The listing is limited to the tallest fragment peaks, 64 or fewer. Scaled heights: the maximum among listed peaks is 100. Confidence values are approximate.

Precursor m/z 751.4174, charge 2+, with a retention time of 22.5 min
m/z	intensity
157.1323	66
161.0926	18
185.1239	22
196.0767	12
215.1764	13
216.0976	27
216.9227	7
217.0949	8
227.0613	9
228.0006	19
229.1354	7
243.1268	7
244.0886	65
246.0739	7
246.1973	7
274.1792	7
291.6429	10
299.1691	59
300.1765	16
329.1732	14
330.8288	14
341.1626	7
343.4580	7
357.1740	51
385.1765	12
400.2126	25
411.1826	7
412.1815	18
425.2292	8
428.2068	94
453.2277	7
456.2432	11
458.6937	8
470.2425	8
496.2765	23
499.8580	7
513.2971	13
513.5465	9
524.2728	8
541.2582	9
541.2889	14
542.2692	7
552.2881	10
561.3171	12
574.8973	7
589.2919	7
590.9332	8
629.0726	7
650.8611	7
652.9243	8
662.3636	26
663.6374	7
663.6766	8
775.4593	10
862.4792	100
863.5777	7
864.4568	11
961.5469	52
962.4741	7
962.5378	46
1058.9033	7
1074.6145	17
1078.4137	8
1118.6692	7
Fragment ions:
y4	561.3171
y5 +T	662.3636
y6 +L	775.4593
y7 +S	862.4792
y8 +V	961.5469
y9 +L	1074.6145
b3 +ALN	299.1691
b4 +E	428.2068
b5 +L	541.2889
y11-NH3^2	650.8611
b4-NH3	411.1826
b5-NH3	524.2728
a2	157.1323
int LNE	357.1740
int NELV	456.2432
Rank 1: ALNELVSLTC[+71.0371]LVR - 90%

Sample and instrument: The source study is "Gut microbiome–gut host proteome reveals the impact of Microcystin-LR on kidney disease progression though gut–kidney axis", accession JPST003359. Experimental condition: treatment: microcystin-LR. Peptides were produced with trypsin as the protease.